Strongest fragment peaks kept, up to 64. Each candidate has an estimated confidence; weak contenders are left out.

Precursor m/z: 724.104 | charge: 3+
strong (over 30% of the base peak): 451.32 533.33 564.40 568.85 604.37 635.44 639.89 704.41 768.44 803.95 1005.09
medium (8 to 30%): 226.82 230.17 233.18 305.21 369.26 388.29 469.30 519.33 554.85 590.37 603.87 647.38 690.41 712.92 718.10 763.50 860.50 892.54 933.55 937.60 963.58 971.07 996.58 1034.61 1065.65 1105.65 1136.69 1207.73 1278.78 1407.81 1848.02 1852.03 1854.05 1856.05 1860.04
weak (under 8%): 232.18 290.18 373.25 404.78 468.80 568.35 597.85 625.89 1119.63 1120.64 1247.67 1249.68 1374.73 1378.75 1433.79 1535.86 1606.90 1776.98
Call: (tmtpro)-K(tmtpro)AEQAAAEQALK(tmtpro), 0.99
PTMs: a TMTpro tag on the N-terminus, a TMTpro tag on K1 and a TMTpro tag on K12 | Elemental formula: C77[13C]21H167N19[15N]6O28 | Matched intensity: 69% | Backbone bonds with an ion: 11 of 11 | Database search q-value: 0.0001 | Measured neutral mass: 2169.290 Da
Ion assignments:
  451.32 y1
  564.40 y2
  635.44 y3
  763.50 y4
  892.54 y5
  963.58 y6
  1034.61 y7
  1105.65 y8
  1433.79 y11
  369.26 b1++
  404.78 b2++
  937.60 b3
  469.30 b3++
  1065.65 b4
  533.33 b4++
  1136.69 b5
  568.85 b5++
  1207.73 b6
  604.37 b6++
  639.89 b7++
  1407.81 b8
  704.41 b8++
  1535.86 b9
  768.44 b9++
  1606.90 b10
  803.95 b10++
  860.50 b11++
  718.10 p-H2O+++
  305.21 tag ion

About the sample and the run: Protease: trypsin. Instrument: Orbitrap Fusion Lumos.